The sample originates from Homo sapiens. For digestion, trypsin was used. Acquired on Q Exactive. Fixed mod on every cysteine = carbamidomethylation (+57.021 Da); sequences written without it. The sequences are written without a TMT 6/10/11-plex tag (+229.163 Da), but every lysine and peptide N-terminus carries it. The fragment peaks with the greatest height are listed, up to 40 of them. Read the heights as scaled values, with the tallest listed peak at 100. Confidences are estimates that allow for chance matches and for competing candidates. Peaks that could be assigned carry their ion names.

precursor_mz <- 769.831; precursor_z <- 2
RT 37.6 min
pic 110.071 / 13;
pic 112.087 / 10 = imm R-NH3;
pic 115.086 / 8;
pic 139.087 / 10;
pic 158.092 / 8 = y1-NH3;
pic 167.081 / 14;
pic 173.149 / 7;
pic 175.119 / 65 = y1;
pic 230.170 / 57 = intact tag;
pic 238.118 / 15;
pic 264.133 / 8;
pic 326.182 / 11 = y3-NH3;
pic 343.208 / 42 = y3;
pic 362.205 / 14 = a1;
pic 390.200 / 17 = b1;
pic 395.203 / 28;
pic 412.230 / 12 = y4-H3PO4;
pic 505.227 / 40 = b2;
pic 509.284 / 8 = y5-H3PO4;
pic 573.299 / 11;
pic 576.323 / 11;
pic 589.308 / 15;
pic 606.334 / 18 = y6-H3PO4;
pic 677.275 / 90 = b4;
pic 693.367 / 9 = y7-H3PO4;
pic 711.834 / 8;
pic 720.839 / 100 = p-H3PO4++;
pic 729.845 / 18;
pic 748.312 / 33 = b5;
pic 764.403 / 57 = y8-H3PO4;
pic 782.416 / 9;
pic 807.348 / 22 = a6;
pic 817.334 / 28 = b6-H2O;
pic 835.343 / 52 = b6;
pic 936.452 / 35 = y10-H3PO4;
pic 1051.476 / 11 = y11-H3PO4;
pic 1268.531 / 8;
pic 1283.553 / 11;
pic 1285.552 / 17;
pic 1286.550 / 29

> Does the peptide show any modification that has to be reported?
Yes. Present: phosphorylation on S9.

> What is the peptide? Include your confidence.
1. CDGDASPPS(ph)PAR (confidence 99%)

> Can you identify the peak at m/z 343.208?
The ion y3 gives the peak at m/z 343.208; it corresponds to the last 3 residues (PAR), charge 1+.

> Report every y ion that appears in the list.
y1 and y3.

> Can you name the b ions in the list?
b1, b2, b4, b5 and b6.